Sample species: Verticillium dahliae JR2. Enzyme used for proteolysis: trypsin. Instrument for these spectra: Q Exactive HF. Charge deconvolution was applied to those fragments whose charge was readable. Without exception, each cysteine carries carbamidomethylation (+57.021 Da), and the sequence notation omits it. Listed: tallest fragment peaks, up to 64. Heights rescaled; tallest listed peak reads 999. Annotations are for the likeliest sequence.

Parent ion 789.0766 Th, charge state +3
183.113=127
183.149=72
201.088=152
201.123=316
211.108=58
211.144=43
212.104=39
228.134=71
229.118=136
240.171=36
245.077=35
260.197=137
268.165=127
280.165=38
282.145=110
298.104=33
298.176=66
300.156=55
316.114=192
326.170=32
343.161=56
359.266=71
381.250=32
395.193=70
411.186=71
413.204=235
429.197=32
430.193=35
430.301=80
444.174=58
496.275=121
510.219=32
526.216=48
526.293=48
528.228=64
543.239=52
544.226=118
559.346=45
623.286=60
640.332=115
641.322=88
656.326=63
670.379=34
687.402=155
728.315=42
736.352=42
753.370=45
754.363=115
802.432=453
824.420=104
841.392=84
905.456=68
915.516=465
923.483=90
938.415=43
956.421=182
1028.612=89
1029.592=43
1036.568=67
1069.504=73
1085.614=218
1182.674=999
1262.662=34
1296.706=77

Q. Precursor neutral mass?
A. 2364.208 Da = 3 × (m/z − 1.00728).

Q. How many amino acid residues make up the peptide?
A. Peptide length = 22 residues.

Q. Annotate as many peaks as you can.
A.
- y(2)+, 260.197
- y(3)+, 359.266
- y(4)+, 430.301
- y(5)+, 559.346
- y(6)+, 687.402
- y(7)+, 802.432
- y(8)+, 915.516
- y(10)+, 1085.614
- y(11)+, 1182.674
- y(12)+, 1296.706
- b(2)+, 229.118
- b(3)+, 300.156
- b(4)+, 429.197
- b(5)+, 544.226
- b(7)+, 754.363
- b(8)+, 841.392
- b(9)+, 956.421
- b(10)+, 1069.504
- y(6)-NH3+, 670.379
- b(2)-H2O+, 211.108
- b(3)-H2O+, 282.145
- b(4)-H2O+, 411.186
- b(5)-H2O+, 526.216
- b(7)-H2O+, 736.352
- b(9)-H2O+, 938.415
- a(2)+, 201.123
- internal-PL-CO, 183.149
- internal-AE, 201.088
- internal-PL, 211.144
- internal-NP, 212.104
- internal-LN, 228.134
- internal-ED, 245.077
- internal-PGL, 268.165
- internal-PLS-H2O, 280.165
- internal-AED-H2O, 298.104
- internal-PLS, 298.176
- internal-AED, 316.114
- internal-DPL, 326.170
- internal-DLN, 343.161
- internal-PGLL, 381.250
- internal-DPLS, 413.204
- internal-SDLN, 430.193
- internal-DQEA, 444.174
- internal-PGLLD, 496.275
- internal-PLSDLN, 640.332

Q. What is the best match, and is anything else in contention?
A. EVAEDPLSDLNPGLLDQEAVLK - confident, 99%

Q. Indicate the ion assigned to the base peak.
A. m/z 1182.674 is labelled y(11)+, which refers to the last 11 residues (PGLLDQEAVLK), charge 1+.

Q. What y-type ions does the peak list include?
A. y2, y3, y4, y5, y6, y7, y8, y10, y11 and y12.

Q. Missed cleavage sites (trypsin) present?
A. Zero.

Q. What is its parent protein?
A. Carboxylic ester hydrolase (VDGE_06284, A0A366NHX5), residues 85 to 106 (not unique: other genes encoding it, 1).